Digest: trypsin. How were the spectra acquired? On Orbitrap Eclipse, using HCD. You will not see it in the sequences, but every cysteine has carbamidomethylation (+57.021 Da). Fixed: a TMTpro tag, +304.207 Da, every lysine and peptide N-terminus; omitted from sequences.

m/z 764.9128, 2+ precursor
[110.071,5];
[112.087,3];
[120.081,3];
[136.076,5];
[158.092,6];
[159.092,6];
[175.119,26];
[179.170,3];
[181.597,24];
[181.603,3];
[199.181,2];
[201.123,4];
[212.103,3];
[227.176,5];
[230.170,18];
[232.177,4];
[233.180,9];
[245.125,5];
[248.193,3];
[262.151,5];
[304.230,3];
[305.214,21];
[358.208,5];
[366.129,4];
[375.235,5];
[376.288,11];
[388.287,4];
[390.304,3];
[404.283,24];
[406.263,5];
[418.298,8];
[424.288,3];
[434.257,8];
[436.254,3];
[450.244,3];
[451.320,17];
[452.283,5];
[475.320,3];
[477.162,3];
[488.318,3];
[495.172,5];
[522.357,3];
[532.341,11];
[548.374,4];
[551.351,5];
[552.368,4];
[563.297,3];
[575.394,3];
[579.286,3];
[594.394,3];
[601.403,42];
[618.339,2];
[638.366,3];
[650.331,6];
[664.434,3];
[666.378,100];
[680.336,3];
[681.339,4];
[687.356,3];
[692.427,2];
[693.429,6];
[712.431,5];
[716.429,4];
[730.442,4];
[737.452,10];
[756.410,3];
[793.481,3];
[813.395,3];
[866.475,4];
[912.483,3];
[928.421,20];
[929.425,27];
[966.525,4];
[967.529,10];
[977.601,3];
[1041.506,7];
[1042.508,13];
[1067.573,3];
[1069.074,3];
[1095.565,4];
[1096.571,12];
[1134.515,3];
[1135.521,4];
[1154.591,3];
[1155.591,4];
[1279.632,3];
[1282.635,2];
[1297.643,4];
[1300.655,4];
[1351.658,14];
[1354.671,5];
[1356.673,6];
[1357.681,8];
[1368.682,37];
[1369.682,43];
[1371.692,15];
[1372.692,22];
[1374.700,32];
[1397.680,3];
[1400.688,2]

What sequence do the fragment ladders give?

The precursor at m/z 764.9128 with charge 2+ has a neutral mass of 1527.811 Da.

y-ion ladder, read starting at the C-terminus, from H2O plus a proton (19.018):
y1 175.119: +156.101 = R
y2 262.151: +87.032 = S
y3 375.235: +113.084 = L/I
y4 488.318: +113.083 = L/I
y5 601.403: +113.085 = L/I
y6 716.429: +115.026 = D
y8 966.525: +250.096 = maybe S + Y; order not shown
y9 1095.565: +129.040 = E
Intact peptide (MH+) less the final y ion: 433.25 = E with the terminal +304.21

b series, N-terminal residue first, counted from a proton (1.007):
b1 434.257: +433.250 = E with the terminal +304.21
b2 563.297: +129.040 = E
b3 650.331: +87.034 = S
b4 813.395: +163.064 = Y
b5 928.421: +115.026 = D
b6 1041.506: +113.085 = L/I
b7 1154.591: +113.085 = L/I
Going from the last b ion to the whole peptide (MH+ minus water): 356.22 = unidentified residues

The matched sequence, EESYDLILSR, has a theoretical mass of 1527.811 Da. The ladders do not distinguish L from I.

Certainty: 0.99
Peak identities: y1 = 175.119, y2 = 262.151, y3 = 375.235, y4 = 488.318, y5 = 601.403, y6 = 716.429, y8 = 966.525, y9 = 1095.565, b1 = 434.257, b2 = 563.297, b3 = 650.331, b4 = 813.395, b5 = 928.421, b6 = 1041.506, b7 = 1154.591, y1-NH3 = 158.092, y2-NH3 = 245.125, y3-NH3 = 358.208, a1 = 406.263, internal SYD = 366.129, internal ESYD = 495.172, imm. R-NH3 = 112.087, imm. Y = 136.076, intact tag = 305.214, b7+i = 1155.591